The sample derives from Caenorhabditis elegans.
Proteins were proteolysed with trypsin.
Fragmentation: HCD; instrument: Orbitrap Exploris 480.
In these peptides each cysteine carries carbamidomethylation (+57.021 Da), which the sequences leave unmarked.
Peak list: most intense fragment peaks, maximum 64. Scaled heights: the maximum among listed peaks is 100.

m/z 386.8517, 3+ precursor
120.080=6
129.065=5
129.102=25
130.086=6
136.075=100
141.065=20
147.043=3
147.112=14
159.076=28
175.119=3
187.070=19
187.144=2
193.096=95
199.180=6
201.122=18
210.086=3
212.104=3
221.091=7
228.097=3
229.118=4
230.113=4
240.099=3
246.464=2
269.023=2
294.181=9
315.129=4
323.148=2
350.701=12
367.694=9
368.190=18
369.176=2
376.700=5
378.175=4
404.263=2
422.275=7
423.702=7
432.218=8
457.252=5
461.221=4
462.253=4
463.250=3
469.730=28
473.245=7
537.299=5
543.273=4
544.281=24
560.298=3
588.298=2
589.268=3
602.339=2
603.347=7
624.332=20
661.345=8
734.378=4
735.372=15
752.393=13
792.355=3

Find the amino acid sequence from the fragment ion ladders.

Precursor m/z 386.8517, charge 3+, neutral mass 1157.533 Da.

y ions in order from the C-terminus, measured from water plus a proton (19.018):
y1 147.112: +128.094 = K
y2 294.181: +147.069 = F
y3 422.275: +128.094 = K
y4 537.299: +115.024 = D
y5 624.332: +87.033 = S
y6 752.393: +128.061 = Q
How far from the last y ion to MH+? 406.15 = unidentified residues

These singly charged ions give only part of the sequence: (406.15 Da)QSDKFK.

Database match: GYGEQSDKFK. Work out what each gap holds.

406.15 Da is GYGE, whose residues add up to 406.149.
The peptide's calculated mass is 1157.535 Da.

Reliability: near certain
Ion assignments:
136.075  immonium Y
193.096  a2
159.076  internal GE-CO
469.730  y8(2+)
129.102  y1-H2O
624.332  y5
187.070  internal GE
368.190  y6-NH3(2+)
735.372  y6-NH3
147.112  y1
752.393  y6
367.694  y6-H2O(2+)
294.181  y2
432.218  y7-H2O(2+)
422.275  y3
221.091  b2
130.086  y1-NH3
120.080  immonium F
376.700  y6(2+)
537.299  y4
315.129  internal GEQ
734.378  y6-H2O
461.221  y8-NH3(2+)
404.263  y3-H2O